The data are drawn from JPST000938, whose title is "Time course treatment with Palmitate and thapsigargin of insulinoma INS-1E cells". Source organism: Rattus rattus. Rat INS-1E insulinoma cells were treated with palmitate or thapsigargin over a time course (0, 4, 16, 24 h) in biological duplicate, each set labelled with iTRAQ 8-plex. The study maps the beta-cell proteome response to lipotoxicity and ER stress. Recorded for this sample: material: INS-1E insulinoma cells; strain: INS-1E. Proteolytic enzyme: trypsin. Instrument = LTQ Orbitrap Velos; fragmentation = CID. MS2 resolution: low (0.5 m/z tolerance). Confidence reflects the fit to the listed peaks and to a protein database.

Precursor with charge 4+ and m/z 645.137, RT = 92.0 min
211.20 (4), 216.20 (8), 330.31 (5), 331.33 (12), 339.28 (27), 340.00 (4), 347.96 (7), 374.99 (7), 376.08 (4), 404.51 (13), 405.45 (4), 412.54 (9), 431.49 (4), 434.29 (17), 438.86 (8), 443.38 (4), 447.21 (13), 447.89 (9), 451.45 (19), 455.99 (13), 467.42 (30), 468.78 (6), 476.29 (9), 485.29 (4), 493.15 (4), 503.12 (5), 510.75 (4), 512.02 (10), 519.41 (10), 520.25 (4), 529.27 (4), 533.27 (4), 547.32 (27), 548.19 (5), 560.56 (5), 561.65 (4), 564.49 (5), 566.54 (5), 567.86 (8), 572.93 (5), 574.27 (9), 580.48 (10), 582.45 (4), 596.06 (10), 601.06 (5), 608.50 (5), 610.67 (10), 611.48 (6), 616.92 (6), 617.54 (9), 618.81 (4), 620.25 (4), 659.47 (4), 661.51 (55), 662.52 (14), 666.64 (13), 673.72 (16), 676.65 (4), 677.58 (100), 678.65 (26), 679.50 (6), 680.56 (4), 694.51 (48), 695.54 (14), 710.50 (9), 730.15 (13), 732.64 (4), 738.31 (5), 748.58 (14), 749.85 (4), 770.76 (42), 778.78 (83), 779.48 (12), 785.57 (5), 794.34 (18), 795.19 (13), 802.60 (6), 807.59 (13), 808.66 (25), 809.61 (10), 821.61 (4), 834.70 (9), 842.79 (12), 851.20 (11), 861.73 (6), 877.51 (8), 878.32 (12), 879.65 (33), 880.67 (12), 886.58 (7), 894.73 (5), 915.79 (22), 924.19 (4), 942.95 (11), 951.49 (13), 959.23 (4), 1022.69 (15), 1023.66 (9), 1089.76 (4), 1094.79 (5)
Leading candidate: [iTRAQ8plex]-EIFLSQPILLELEAP[Oxidation]LK[iTRAQ8plex]
Probability: 0.70
Interpreted peaks: 339.28 is y3++ | 434.29 is b1 | 451.45 is y1 | 519.41 is a2 | 564.49 is y2 | 673.72 is y9++ or b9++ | 677.58 is y3 | 678.65 is y3 iso1 | 694.51 is b3 | 695.54 is b3 iso1 | 730.15 is y10++ or b10++ | 748.58 is y4 | 778.78 is y11++ | 807.59 is b4 | 842.79 is y12++ | 851.20 is b12++ | 894.73 is b5 | 915.79 is b13++ | 942.95 is y14++ | 1022.69 is b6 | 1023.66 is b6 iso1